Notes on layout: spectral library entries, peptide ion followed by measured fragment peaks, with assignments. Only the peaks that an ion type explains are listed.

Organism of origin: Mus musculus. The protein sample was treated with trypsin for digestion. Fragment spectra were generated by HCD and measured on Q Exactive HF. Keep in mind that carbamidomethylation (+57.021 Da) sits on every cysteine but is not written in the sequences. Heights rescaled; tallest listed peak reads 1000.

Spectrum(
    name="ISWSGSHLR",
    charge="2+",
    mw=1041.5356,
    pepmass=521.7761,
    x=[86.097,159.092,173.129,175.119,201.124,246.124,274.119,288.204,369.193,413.204,421.718,465.231,569.317,656.349,842.425,929.461],
    relInt=[1000,356,121,127,101,88,81,31,33,231,88,89,204,462,145,121],
    assignment=["imm(L/I)","imm(W)","a(2)","y(1)","b(2)","internal SW-CO","internal SW","y(2)","b(3)-H2O","y(7)-NH3²⁺","y(7)²⁺","y(8)²⁺","y(5)","y(6)","y(7)","y(8)"]
)
Reliability: 99%

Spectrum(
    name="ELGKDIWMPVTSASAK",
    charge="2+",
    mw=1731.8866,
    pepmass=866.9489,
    x=[129.102,130.086,147.113,186.123,201.123,215.139,225.123,244.130,301.152,305.181,376.218,414.235,415.196,463.250,525.266,543.279,564.299,638.355,745.882,746.382,760.419,857.946,858.445,891.460,955.470,973.472,1077.539,1190.624,1305.649],
    relInt=[601,61,98,439,99,122,64,68,64,103,72,77,72,83,314,190,151,171,63,73,1000,163,211,526,80,112,725,193,314],
    assignment=["y(1)-H2O","y(1)-NH3","y(1)","internal GK","y(2)-NH3","a(2)","b(2)-H2O","internal KD","internal GKD","y(3)","y(4)","internal LGKD","internal DIW","y(5)","b(5)-H2O","b(5)","y(6)","b(6)-H2O","y(14)²⁺","y(14)²⁺+i","y(8)","parent-H2O²⁺","parent-NH3²⁺","y(9)","b(8)-H2O","b(8)","y(10)","y(11)","y(12)"]
)
Reliability: 99%

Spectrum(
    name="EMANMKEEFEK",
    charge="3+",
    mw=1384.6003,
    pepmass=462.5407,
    x=[102.055,104.053,120.081,129.102,130.086,147.113,243.079,258.146,276.156,423.222,470.725,519.232,527.749,554.753,563.266,681.308,940.440],
    relInt=[231,192,566,1000,362,635,126,173,136,154,153,119,221,106,451,314,154],
    assignment=["a(1)","imm(M)","imm(F)","y(1)-H2O","y(1)-NH3","y(1)","b(2)-H2O","y(2)-H2O","y(2)","y(3)","y(7)²⁺","y(8)-NH3²⁺","y(8)²⁺","y(9)-NH3²⁺","y(9)²⁺","y(5)","y(7)"]
)
Reliability: 99%